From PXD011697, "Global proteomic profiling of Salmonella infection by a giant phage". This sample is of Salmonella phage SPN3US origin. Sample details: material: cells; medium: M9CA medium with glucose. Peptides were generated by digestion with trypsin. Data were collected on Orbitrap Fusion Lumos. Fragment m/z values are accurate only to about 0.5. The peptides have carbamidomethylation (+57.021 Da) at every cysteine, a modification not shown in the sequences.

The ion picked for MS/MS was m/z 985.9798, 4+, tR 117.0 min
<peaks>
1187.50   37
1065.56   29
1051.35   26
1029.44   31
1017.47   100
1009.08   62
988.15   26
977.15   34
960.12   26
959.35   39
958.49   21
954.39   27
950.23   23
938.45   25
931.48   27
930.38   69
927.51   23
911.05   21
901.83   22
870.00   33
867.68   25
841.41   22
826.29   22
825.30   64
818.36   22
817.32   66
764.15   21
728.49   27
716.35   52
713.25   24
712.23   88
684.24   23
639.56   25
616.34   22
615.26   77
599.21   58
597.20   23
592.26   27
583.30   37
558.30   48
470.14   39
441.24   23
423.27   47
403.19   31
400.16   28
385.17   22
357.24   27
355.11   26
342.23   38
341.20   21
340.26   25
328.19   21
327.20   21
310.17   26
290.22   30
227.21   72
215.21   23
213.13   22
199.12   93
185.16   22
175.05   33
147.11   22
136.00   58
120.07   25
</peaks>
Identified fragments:
y1	175.05
y4	400.16
y6	558.30
y7	615.26
y8	716.35
y9	817.32
y10	930.38
y11	1029.44
y17^2+	901.83
y18^2+	959.35
y19^2+	1009.08
y20^2+	1065.56
b2	227.21
b7	825.30
b8	938.45
y7-18	597.20
a2	199.12
y7 isotope	616.34
y9 isotope	818.36
b7 isotope	826.29
y10 isotope	931.48
Matches:
#1 LIPDEQEIIEQTLCELVDEM(+15.99)SCHLVLTTGGTGPAR 99%
Modified residues: oxidation on M20
Molecular formula: C166H274N44O60S3
Bond coverage: 15 of 34
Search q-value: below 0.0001